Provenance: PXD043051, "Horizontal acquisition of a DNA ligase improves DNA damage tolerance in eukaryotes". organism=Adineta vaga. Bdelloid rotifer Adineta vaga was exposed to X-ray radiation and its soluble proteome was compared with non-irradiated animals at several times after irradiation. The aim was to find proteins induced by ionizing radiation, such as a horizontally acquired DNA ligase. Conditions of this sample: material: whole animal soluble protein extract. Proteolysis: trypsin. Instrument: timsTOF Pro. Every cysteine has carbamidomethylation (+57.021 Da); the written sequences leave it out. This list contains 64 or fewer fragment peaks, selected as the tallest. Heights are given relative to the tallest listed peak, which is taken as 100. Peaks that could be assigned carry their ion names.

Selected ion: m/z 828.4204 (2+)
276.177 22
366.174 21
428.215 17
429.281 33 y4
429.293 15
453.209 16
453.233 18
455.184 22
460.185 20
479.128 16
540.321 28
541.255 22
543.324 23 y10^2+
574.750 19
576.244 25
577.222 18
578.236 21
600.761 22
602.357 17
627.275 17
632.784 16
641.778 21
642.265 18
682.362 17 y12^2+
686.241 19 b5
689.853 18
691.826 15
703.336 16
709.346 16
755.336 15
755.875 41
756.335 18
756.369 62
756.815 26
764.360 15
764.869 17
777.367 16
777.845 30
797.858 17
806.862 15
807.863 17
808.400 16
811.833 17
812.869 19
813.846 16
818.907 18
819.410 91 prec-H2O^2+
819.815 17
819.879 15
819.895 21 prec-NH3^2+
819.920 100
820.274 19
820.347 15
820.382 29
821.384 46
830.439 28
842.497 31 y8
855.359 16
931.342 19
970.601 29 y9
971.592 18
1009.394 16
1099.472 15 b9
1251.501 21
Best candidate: EYYDDKGVEKPGKK
ID confidence: 0.90
Molecular formula: C74H114N18O25
Calculated mass: 1654.8203 Da
Error: +3.6 ppm
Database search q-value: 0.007